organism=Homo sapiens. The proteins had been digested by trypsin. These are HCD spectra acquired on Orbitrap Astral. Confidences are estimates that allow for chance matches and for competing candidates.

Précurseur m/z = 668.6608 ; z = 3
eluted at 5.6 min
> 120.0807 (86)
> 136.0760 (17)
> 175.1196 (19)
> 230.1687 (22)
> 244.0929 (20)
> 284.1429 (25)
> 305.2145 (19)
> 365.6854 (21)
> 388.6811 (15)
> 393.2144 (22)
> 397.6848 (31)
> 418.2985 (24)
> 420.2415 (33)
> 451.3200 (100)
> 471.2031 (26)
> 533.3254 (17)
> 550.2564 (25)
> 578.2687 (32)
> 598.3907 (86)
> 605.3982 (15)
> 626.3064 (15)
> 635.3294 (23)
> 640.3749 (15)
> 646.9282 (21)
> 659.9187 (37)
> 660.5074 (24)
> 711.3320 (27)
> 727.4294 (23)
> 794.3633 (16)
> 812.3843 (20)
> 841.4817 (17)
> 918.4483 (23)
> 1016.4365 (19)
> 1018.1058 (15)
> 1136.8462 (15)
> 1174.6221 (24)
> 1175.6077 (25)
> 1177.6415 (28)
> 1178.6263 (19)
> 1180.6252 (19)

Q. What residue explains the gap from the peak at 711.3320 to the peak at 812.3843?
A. The two peaks differ by 101.0523; this matches threonine (T), residue mass 101.0477.

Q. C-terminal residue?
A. Lysine [K].

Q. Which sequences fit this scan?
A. [+304.2071]-DM[+15.9949]SGTM[+15.9949]GFNEFK[+304.2071] (confident)

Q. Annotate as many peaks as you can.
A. 120.08 is Imm-F, 244.09 is int NE, 305.21 is tag ion, 420.24 is b1, 451.32 is y1, 598.39 is y2, 626.31 is a3, 711.33 is b4, 727.43 is y3, 794.36 is b5-H2O, 812.38 is b5, 841.48 is y4, 1016.44 is b7